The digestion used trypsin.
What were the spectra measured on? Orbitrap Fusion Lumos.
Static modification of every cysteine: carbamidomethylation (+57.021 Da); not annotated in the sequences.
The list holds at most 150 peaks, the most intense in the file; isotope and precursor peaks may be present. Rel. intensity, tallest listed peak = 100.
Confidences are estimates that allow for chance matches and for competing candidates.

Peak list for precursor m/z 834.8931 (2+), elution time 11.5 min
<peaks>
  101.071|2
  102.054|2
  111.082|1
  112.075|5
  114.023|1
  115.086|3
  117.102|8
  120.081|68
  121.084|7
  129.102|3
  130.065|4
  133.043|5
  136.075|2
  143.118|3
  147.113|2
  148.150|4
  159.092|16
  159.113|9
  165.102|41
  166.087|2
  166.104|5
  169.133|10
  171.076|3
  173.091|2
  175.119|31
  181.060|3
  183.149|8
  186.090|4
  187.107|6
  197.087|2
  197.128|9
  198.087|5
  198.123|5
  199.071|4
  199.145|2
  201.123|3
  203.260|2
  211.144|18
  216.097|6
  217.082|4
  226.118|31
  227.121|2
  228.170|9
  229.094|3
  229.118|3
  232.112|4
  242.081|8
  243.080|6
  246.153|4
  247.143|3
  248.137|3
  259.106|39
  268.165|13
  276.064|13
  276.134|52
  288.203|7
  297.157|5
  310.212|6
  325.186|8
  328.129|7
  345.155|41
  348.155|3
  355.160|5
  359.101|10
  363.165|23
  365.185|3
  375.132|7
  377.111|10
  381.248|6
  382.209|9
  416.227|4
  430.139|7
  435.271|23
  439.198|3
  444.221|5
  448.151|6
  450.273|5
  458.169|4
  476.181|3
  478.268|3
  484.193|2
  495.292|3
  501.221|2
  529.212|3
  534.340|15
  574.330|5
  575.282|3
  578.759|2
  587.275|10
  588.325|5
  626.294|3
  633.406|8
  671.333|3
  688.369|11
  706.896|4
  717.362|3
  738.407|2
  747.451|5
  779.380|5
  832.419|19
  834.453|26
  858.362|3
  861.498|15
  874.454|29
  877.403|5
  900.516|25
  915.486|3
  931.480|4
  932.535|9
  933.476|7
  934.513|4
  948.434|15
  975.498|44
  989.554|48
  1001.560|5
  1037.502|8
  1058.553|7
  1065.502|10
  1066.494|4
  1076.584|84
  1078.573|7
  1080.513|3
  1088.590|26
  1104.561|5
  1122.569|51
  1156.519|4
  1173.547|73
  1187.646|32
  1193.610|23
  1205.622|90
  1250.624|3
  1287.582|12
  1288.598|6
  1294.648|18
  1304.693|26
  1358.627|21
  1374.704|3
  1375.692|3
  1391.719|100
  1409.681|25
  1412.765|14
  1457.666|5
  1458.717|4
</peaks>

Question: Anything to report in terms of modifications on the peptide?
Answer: None to report.

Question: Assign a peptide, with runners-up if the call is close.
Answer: VCDTAFTWNSQLAR - very high, 99%

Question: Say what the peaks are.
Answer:
- Q immonium, 101.071
- F immonium, 120.081
- F immonium 13C, 121.084
- C(cam) immonium, 133.043
- W immonium, 159.092
- y1, 175.119
- a2, 232.112
- y2, 246.153
- internal-CDT-H2O, 359.101
- b3, 375.132
- internal-CDT, 377.111
- internal-CDTA, 448.151
- b4-H2O, 458.169
- b4, 476.181
- b5-H2O, 529.212
- y5, 574.330
- y6, 688.369
- y7, 874.454
- y8, 975.498
- y9-H2O, 1104.561
- y9, 1122.569
- y10, 1193.610
- y11, 1294.648
- y12, 1409.681
Another precursor seems to contribute: LPVANPQACENWLR (2+), giving b2 211.144, y2 288.203, b3 310.212, b4 381.248, b5 495.292, y4 588.325, y5 717.362, y6 877.403, y7 948.434, b10 1080.513, y9 1173.547, y10 1287.582, y11 1358.627